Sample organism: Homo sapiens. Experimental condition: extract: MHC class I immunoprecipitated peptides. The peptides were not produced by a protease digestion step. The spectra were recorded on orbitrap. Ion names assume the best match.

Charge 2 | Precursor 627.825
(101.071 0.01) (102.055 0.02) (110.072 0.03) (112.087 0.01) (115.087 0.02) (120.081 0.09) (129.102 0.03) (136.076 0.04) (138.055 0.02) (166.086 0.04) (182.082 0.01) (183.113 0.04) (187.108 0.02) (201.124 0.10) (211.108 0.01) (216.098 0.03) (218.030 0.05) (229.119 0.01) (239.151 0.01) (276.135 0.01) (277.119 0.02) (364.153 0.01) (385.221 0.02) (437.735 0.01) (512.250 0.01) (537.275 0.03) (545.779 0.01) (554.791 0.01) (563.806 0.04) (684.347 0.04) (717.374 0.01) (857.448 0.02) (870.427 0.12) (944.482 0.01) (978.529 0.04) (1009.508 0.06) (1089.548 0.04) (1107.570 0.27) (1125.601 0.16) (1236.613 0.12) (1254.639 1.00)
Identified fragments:
166.086 y1 +F
537.275 y4 +RSQ
684.347 y5 +F
870.427 y6 +W
1125.601 y8 +VR
229.119 b2 +EV
385.221 b3 +R
437.735 b6^2 +WFR
1089.548 b8 +SQ
276.135 y2-H2O
277.119 y2-NH3
364.153 y3-NH3
1009.508 y7-NH3
1107.570 y8-H2O
554.791 y8-NH3^2
211.108 b2-H2O
857.448 b6-NH3
944.482 b7-NH3
102.055 a1
201.124 a2
1254.639 precursor
216.098 int. SQ
101.071 imm Q
112.087 imm R-NH3
120.081 imm F
Peptide matches:
- EVRWFRSQF (99%)
Modified residues: none
Molecular formula: C59H83N17O14
Calculated mass: 1253.6305 Da
Intensity explained: 81%
Measured neutral mass: 1253.635 Da
Residues whose order the peaks leave open: S7-Q8